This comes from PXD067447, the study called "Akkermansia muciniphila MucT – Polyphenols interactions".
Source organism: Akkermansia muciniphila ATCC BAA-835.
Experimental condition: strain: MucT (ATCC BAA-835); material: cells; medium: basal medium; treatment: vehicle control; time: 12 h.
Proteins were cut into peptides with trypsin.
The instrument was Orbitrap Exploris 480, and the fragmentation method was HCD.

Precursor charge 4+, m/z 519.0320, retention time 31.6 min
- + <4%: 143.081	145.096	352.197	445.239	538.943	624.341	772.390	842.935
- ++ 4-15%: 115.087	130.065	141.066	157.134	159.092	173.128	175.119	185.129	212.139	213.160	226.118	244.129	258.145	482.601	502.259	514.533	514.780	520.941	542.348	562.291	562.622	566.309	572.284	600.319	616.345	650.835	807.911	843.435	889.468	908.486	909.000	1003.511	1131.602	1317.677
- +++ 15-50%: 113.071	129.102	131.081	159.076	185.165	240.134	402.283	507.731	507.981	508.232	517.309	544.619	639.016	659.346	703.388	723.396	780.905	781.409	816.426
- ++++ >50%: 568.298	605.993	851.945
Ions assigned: 175.119 [y1 +R] | 402.283 [y3 +KV] | 517.309 [y4 +D] | 703.388 [y5 +W] | 352.197 [y5++] | 889.468 [y6 +W] | 445.239 [y6++] | 1003.511 [y7 +N] | 502.259 [y7++] | 1131.602 [y8 +K] | 566.309 [y8++] | 1317.677 [y9 +W] | 659.346 [y9++] | 723.396 [y10++ +K] | 482.601 [y10+++] | 780.905 [y11++ +D] | 520.941 [y11+++] | 816.426 [y12++ +A] | 544.619 [y12+++] | 851.945 [y13++ +A] | 568.298 [y13+++] | 908.486 [y14++ +I] | 605.993 [y14+++] | 639.016 [y15+++ +V] | 159.076 [b2 +GT] | 258.145 [b3 +V] | 650.835 [y9-NH3++] | 772.390 [y11-NH3++] | 807.911 [y12-NH3++] | 842.935 [y13-H2O++] | 843.435 [y13-NH3++] | 141.066 [b2-H2O] | 240.134 [b3-H2O] | 131.081 [a2] | 514.533 [p-H2O++++] | 514.780 [p-NH3++++] | 115.087 [int AA-CO] | 143.081 [int AA] | 157.134 [int IA-CO] | 185.129 [int IA] | 185.165 [int VI-CO] | 213.160 [int VI] | 244.129 [int DK] | 159.092 [Imm-W] | 781.409 [y11++ isotope]
Suggested sequence: GTVIAADKWKNWWDKVR
Match confidence: firm, 99%
Also possible: none close
Mods: none
Theoretical neutral mass: 2072.0956 Da
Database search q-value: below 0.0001
Source protein: GreA/GreB family elongation factor (Amuc_0531, B2UNZ9)
Precursor neutral mass: 2072.099 Da